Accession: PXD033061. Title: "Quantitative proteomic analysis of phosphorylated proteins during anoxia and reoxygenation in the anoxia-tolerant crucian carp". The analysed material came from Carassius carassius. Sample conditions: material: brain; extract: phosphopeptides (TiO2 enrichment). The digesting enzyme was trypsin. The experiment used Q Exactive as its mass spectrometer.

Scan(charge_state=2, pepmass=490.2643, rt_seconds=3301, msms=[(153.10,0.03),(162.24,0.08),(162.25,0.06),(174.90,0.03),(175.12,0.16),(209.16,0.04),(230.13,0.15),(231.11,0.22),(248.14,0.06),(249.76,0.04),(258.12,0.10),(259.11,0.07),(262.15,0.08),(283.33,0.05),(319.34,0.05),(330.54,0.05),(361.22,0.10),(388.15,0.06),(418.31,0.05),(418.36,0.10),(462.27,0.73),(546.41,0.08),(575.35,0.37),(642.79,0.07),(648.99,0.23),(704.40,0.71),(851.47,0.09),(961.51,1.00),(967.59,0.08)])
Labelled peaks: {"175.12": "y1", "262.15": "y2", "361.22": "y3", "462.27": "y4", "575.35": "y5", "704.40": "y6", "851.47": "y7", "258.12": "b2-H2O", "259.11": "b2-NH3", "388.15": "b3-NH3", "248.14": "a2"}
Rank 1: QFEITVSR
Chance of being right: 99%
Chemical formula: C43H70N12O14
Calculated mass: 978.5134 Da
Intensity explained: 51%
Backbone bonds with an ion: 7 of 7
Precursor neutral mass: 978.514 Da